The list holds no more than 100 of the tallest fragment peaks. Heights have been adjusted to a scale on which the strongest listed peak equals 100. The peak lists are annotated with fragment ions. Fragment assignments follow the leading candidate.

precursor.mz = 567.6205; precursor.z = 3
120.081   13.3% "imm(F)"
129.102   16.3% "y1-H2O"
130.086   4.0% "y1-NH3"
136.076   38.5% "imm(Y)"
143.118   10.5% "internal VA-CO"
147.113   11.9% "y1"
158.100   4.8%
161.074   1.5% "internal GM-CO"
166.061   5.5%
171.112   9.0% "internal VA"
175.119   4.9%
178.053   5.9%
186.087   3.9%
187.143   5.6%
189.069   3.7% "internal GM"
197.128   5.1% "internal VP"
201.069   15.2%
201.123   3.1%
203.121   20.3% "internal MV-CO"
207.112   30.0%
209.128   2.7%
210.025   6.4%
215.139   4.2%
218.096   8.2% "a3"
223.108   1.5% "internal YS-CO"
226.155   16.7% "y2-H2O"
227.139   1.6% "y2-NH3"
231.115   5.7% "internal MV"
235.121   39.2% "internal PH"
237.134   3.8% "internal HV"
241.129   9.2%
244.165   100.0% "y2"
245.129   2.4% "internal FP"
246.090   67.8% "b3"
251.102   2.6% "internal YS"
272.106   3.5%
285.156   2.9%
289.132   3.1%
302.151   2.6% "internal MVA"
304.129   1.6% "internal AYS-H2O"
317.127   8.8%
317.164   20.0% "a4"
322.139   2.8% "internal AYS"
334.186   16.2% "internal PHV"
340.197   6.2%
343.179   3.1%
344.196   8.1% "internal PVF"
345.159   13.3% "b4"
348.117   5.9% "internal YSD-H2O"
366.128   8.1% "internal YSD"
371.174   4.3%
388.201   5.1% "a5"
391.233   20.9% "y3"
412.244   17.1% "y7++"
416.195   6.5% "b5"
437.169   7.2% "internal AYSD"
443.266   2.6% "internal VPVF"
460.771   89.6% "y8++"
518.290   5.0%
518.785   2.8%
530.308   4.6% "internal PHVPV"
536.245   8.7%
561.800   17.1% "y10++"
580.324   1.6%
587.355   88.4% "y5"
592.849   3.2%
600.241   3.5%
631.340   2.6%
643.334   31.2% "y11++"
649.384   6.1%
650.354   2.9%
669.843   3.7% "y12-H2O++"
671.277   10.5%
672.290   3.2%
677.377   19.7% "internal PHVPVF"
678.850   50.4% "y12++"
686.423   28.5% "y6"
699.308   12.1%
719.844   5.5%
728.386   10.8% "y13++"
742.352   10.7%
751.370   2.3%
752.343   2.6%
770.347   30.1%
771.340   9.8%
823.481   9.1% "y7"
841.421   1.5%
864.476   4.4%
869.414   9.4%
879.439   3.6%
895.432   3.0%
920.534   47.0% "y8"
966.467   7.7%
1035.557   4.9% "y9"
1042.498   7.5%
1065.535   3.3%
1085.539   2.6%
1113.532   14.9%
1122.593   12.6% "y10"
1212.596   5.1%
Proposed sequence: GGMVAYSDPHVPVFPK
Reliability: secure
Elemental formula: C79H117N19O21S
Theoretical neutral mass: 1699.8392 Da
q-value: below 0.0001
Organism: Pseudomonas aeruginosa
Neutral mass: 1699.840 Da
Order taken from the database: G1-M3, P12-V13

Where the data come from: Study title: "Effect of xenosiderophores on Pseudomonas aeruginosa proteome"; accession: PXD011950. Sample organism: Pseudomonas aeruginosa PAO1. Recorded for this sample: strain: PAO1; material: cell lysate; medium: iron-starvation medium. Enzymatic digestion was performed using trypsin. Instrument used: Q Exactive.